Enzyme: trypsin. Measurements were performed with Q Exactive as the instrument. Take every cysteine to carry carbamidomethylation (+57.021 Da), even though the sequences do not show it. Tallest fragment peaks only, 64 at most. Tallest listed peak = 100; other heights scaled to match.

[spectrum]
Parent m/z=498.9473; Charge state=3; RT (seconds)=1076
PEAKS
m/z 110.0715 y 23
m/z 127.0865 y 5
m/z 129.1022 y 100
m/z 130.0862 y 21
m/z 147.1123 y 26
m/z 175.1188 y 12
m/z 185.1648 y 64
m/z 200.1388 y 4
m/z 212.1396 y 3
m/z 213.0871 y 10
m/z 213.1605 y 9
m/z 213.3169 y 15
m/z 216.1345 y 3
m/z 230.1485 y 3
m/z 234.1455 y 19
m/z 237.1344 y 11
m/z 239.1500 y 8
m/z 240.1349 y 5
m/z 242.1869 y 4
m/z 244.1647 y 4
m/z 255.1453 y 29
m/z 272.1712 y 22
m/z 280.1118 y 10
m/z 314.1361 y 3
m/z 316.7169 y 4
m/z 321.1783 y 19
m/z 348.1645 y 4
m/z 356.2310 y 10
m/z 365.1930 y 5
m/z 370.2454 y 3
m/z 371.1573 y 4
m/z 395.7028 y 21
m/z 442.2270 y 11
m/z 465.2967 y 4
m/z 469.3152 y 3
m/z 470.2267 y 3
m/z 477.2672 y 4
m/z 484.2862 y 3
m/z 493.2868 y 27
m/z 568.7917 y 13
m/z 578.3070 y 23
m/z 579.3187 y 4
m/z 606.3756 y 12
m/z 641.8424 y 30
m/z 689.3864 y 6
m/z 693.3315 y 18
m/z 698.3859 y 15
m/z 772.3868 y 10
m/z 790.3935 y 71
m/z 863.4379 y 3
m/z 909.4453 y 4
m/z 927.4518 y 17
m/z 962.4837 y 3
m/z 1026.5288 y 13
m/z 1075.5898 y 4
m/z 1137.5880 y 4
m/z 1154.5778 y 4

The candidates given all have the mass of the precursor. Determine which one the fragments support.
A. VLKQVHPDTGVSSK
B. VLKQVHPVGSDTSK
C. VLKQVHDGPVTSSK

A, peptide VLKQVHPDTGVSSK.

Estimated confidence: confident
Ions assigned:
110.0715	imm. H
129.1022	y1-H2O
130.0862	y1-NH3
147.1123	y1
185.1648	a2
213.0871	PD internal
213.1605	b2
216.1345	y2-H2O
234.1455	y2
237.1344	VH internal
242.1869	LK internal
314.1361	PDT internal
321.1783	y3
356.2310	KQV internal
365.1930	QVH internal
370.2454	LKQ internal
371.1573	PDTG internal
395.7028	y8++
469.3152	b4
470.2267	PDTGV internal
477.2672	y5
493.2868	KQVH internal
568.7917	y11-H2O++
578.3070	y6
579.3187	b11-NH3++
641.8424	y12++
689.3864	y13-H2O++
693.3315	y7
698.3859	y13++
772.3868	y8-H2O
790.3935	y8
909.4453	y9-H2O
927.4518	y9
1026.5288	y10
1075.5898	b10
1154.5778	y11